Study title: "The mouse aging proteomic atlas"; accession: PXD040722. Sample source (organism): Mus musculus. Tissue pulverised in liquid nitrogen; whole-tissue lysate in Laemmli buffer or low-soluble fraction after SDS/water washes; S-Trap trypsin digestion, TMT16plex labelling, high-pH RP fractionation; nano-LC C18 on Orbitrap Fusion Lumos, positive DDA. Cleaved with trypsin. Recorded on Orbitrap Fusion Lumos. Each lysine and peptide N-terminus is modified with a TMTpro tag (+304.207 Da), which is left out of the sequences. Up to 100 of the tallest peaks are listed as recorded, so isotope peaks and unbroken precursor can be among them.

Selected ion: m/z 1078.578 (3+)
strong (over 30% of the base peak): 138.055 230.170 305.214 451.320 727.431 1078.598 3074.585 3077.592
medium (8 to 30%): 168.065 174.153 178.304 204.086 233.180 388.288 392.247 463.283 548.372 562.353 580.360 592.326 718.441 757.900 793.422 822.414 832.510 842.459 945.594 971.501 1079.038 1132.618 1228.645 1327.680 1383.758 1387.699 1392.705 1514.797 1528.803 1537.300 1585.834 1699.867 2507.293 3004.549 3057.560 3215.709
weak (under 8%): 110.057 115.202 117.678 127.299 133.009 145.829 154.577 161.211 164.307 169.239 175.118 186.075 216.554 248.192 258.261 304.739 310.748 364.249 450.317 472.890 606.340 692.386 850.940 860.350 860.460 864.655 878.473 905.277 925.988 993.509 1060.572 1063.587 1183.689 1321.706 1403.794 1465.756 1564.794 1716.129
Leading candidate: SAETEKEMANMKEDFEK
Chance of being right: 0.99
Theoretical neutral mass: 3232.7102 Da
Intensity explained: 36%
Backbone bonds with an ion: 14 of 16
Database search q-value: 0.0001
From protein: Myosin-4 (Myh4, Q5SX39)
Location: 846-862
Species: Mus musculus
Order taken from the database: T4-E5, K6-E7
Matched peaks: 305.21 [whole tag], 364.25 [a1], 392.25 [b1], 451.32 [y1], 463.28 [b2], 562.35 [y2-H2O], 580.36 [y2], 592.33 [b3], 692.39 [b7^2], 727.43 [y3], 757.90 [b8^2], 793.42 [b9^2], 822.41 [b5], 842.46 [y4], 860.46 [y9^2], 925.99 [y10^2], 971.50 [y5], 1321.71 [y14^2], 1327.68 [b15^2], 1383.76 [b7], 1403.79 [y6], 1514.80 [b8], 1585.83 [b9], 1699.87 [b10], 2507.29 [b14]